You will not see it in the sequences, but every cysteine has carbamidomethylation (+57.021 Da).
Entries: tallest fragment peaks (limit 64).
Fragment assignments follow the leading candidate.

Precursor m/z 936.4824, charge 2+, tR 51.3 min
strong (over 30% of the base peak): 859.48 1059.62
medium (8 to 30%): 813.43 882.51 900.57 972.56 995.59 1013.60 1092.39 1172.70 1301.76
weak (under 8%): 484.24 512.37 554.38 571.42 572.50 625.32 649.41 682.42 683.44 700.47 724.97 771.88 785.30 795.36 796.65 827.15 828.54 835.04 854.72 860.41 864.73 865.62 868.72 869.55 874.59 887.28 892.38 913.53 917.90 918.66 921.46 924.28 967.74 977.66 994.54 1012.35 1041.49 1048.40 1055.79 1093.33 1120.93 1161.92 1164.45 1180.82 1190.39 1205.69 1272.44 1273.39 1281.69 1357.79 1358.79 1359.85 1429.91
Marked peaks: 649.41 y5 | 859.48 y7 | 972.56 y8 | 1059.62 y9 | 1172.70 y10 | 1301.76 y11 | 1429.91 y12 | 828.54 y14++ | 571.42 b5 | 700.47 b6 | 813.43 b7 | 900.57 b8 | 1013.60 b9 | 554.38 b5-NH3 | 682.42 b6-H2O | 882.51 b8-H2O | 995.59 b9-H2O | 1205.69 b11-H2O | 860.41 y7 isotope
Call: SELIQEISLPLSEEER
Estimated probability: 0.99
PTMs: none; Elemental formula: C80H134N20O31; Calculated monoisotopic mass: 1870.9524 Da; Matched intensity: 67%; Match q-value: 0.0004; From protein: Flagellar protein FliT (fliT, P39740); Location: 39-54; Measured neutral mass: 1870.950 Da

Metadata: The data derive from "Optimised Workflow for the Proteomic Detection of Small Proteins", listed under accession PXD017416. In terms of species, the sample is from Bacillus subtilis subsp. subtilis str. 168. Conditions of this sample: strain: 168 trp+; material: cells (intracellular proteins); extract: Arg-C digest; method: LTQ Orbitrap Elite, CID. How were the ions fragmented? By CID. The fragment scans are low resolution (about ±0.5 m/z).